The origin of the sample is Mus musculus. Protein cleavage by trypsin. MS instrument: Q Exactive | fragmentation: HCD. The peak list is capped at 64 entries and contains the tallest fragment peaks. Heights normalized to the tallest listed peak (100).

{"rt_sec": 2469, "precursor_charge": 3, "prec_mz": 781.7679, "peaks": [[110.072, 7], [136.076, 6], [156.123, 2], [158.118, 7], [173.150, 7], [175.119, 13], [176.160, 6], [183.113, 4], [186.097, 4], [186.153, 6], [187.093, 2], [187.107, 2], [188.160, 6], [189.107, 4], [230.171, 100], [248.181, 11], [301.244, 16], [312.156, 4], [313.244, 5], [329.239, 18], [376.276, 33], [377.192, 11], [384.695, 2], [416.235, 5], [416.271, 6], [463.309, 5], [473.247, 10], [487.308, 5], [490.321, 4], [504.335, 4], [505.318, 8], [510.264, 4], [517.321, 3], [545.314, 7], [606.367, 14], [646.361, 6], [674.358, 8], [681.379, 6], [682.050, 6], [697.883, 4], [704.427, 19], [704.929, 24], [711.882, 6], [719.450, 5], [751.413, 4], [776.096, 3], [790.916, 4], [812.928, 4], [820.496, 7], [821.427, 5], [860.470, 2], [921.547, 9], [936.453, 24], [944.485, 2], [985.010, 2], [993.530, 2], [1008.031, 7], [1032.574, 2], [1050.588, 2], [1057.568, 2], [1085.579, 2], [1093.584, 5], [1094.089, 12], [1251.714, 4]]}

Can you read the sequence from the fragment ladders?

Precursor: m/z 781.7679; charge: 3+; neutral mass: 2342.282 Da.

Starting from water plus a proton (19.018), the y series reads from the C-terminus:
y1 376.276: +357.258 = K(+229.16)
y2 505.318: +129.042 = E
y3 606.367: +101.049 = T
y4 719.450: +113.083 = L/I
y5 820.496: +101.046 = T
y6 921.547: +101.051 = T
y7 1050.588: +129.041 = E
MH+ minus the last y ion: 1292.70 = a gap, left open

b ladder from the N-terminus, baseline proton = 1.007:
b1 329.239: +328.232 = V with the terminal +229.16
b2 416.271: +87.032 = S
b3 545.314: +129.043 = E
b4 674.358: +129.044 = E
b5 821.427: +147.069 = F
b6 936.453: +115.026 = D

Joining the ladders at b 936.453 and y 1050.588: 357.26 = K(+229.16)

Match = [+229.1629]-VSEEFDK[+229.1629]ETTLTEK[+229.1629], mass (calc.) = 2342.283 Da. Note that the steps do not separate L from I.

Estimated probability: 99%
Peaks accounted for: 230.171: cleaved tag; 376.276: y1+; 704.929: y8++ iso1; 936.453: b6+; 704.427: y8++; 329.239: b1+; 301.244: a1+; 606.367: y3+; 921.547: y6+; 674.358: b4+; 505.318: y2+; 545.314: b3+; 820.496: y5+; 1008.031: y13++; 646.361: a4+; 416.271: b2+; 711.882: b8++; 821.427: b5+; 719.450: y4+; 487.308: y2-H2O+; 812.928: b10++; 517.321: a3+; 776.096: precursor-NH3+++; 1032.574: y7-H2O+; 860.470: b11-H2O++; 1050.588: y7+